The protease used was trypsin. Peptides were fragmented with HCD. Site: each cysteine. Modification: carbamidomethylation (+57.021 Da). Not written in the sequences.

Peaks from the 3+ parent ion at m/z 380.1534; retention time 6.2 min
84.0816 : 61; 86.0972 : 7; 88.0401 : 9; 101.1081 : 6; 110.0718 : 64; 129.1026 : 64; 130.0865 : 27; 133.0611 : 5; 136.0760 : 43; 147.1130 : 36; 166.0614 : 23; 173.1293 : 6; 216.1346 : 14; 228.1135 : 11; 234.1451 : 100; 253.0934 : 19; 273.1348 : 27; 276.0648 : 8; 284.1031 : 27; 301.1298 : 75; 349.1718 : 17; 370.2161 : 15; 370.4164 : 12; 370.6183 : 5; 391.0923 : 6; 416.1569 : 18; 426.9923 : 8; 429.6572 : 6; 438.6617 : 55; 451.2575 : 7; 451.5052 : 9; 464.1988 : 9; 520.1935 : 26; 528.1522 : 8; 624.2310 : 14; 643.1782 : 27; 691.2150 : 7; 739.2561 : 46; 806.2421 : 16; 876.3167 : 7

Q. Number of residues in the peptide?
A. The peptide has 9 residues.

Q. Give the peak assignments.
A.
* 147.1130 = y1
* 234.1451 = y2
* 349.1718 = y3
* 464.1988 = y4
* 624.2310 = y5
* 739.2561 = y6
* 876.3167 = y7
* 438.6617 = y7(2+)
* 520.1935 = y8(2+)
* 129.1026 = y1-H2O
* 130.0865 = y1-NH3
* 216.1346 = y2-H2O
* 429.6572 = y7-H2O(2+)
* 253.0934 = int(HD)
* 273.1348 = int(YH-CO)
* 276.0648 = int(DC)
* 301.1298 = int(YH)
* 391.0923 = int(DCD)
* 416.1569 = int(YHD)
* 528.1522 = int(HDCD)
* 84.0816 = imm(K-NH3)
* 88.0401 = imm(D)
* 101.1081 = imm(K)
* 110.0718 = imm(H)
* 136.0760 = imm(Y)

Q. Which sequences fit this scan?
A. VYHDCDDSK
Confidence: 0.99

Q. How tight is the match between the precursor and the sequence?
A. The theoretical value, m/z 380.1538, yields a relative error of -1.2 ppm.

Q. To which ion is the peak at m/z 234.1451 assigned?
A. The signal at m/z 234.1451 is annotated y2: the last 2 residues (SK), charge 1+.

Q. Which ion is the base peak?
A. At m/z 234.1451 the ion is y2, which denotes the last 2 residues (SK), charge 1+.